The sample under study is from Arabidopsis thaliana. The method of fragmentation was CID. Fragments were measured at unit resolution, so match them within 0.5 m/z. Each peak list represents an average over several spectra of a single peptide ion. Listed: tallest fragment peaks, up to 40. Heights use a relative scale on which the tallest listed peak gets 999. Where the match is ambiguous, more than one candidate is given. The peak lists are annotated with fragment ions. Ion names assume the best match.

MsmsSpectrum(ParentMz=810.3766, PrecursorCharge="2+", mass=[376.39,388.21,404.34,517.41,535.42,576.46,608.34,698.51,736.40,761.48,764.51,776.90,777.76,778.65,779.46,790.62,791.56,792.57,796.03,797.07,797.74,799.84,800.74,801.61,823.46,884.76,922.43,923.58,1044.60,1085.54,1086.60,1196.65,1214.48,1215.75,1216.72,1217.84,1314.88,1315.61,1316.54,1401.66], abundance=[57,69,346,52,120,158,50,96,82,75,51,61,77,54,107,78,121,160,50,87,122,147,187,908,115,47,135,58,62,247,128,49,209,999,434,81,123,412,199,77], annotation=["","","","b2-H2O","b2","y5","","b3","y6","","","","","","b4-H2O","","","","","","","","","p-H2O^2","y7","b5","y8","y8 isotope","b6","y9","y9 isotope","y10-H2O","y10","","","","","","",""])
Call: (+304.21)-TEYVSC(+57.02)PSC(+57.02)GR (prob. 99%)
Modifications: an iTRAQ 8-plex tag on the N-terminus, carbamidomethylation on C6 and carbamidomethylation on C9
Chemical formula: C59[13C]7H106N19[15N]O23S2
Calculated monoisotopic mass: 1618.7386 Da
Matched intensity: 38%
Cleavages seen: 6 of 10
Species: Arabidopsis thaliana
Order not shown by the fragments: P7-R11